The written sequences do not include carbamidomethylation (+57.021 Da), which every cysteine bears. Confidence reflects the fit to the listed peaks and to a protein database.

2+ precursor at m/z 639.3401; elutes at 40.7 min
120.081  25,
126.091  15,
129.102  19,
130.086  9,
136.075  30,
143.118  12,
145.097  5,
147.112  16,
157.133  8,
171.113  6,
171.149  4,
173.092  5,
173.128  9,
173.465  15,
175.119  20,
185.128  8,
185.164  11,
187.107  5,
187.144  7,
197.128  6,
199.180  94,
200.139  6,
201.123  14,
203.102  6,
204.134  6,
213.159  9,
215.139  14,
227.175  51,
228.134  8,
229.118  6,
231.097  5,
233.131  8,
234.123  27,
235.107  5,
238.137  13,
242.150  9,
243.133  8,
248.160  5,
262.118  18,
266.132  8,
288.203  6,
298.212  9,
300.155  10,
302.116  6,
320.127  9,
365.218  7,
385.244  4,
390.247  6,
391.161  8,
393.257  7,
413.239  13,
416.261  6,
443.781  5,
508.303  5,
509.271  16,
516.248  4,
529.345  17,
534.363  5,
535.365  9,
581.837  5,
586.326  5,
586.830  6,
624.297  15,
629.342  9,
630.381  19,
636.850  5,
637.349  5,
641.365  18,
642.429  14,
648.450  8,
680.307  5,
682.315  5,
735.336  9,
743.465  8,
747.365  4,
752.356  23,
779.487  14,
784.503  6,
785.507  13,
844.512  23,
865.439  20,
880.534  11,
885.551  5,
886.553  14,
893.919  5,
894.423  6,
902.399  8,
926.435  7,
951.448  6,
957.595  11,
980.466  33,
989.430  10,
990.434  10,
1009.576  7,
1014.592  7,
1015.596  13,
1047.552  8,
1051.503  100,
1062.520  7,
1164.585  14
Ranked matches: {"ILADIQDGSFAK": 0.99}
Elemental formula: C57H92N14O19; Monoisotopic mass: 1276.6663 Da; Precursor error: -0.5 ppm; Explained intensity: 42%; Cleavages seen: 9 of 11; Measured neutral mass: 1276.666 Da
Ions assigned:
| m/z | ion |
|---|---|
| 1051.503 | y10 |
| 199.180 | a2 |
| 227.175 | b2 |
| 980.466 | y9 |
| 120.081 | F immonium |
| 752.356 | y7 |
| 865.439 | y8 |
| 129.102 | y1-H2O |
| 509.271 | y5 |
| 147.112 | y1 |
| 624.297 | y6 |
| 201.123 | y2-NH3 |
| 1164.585 | y11 |
| 413.239 | b4 |
| 300.155 | int(LAD) |
| 735.336 | y7-NH3 |
| 298.212 | b3 |
| 130.086 | y1-NH3 |
| 365.218 | y3 |
| 200.139 | y2-H2O |
| 637.349 | b6-NH3 |
| 385.244 | a4 |

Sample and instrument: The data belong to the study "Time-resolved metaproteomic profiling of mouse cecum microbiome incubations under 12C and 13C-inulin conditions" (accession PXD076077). Enzyme used for proteolysis: trypsin. The measurements used Orbitrap Fusion as the mass spectrometer and HCD for fragmentation.